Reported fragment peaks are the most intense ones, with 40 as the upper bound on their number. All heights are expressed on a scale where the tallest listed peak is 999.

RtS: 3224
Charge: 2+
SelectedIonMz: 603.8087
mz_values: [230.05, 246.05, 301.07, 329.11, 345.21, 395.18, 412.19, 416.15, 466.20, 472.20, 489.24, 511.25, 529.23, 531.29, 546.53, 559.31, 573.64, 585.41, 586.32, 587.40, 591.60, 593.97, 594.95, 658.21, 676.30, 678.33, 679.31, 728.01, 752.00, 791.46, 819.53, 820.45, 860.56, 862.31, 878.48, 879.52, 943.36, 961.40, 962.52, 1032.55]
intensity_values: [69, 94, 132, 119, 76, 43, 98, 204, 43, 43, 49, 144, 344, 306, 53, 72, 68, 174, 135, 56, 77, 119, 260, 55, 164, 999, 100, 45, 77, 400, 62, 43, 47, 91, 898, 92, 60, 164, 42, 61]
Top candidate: GGDVSLFDAVAR 99%
Formula: C52H83N15O18
Theoretical neutral mass: 1205.6041 Da
Mass error: -1.0 ppm
Intensity explained: 80%
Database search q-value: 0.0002
Precursor neutral mass: 1205.603 Da
Order taken from the database: G1-D3, D8-A9
Peak annotations: 230.05 is b3, 246.05 is y2, 301.07 is a4, 329.11 is b4, 345.21 is y3, 416.15 is b5 or y4, 489.24 is y9 2+, 511.25 is b6-H2O, 529.23 is b6, 531.29 is y5, 594.95 is parent-H2O 2+, 658.21 is b7-H2O, 676.30 is b7, 678.33 is y6, 679.31 is y6 isotope, 791.46 is y7, 860.56 is y8-H2O, 862.31 is b9, 878.48 is y8, 879.52 is y8 isotope, 943.36 is b10-H2O, 961.40 is b10, 962.52 is b10 isotope, 1032.55 is b11

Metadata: Recorded for this sample: run type: fraction series; organism: Methanosaeta and Candidatus Velamenicoccus archaeovorus (enrichment culture); material: cells; medium: methanogenic medium with limonene as carbon source; extract: 10 000 S pellet (10kS cells); fraction: gel slice 01. Proteins were proteolysed with trypsin. Tandem mass spectra were obtained on LTQ Orbitrap Velos by means of CID fragmentation. MS2 resolution: low (0.5 m/z tolerance).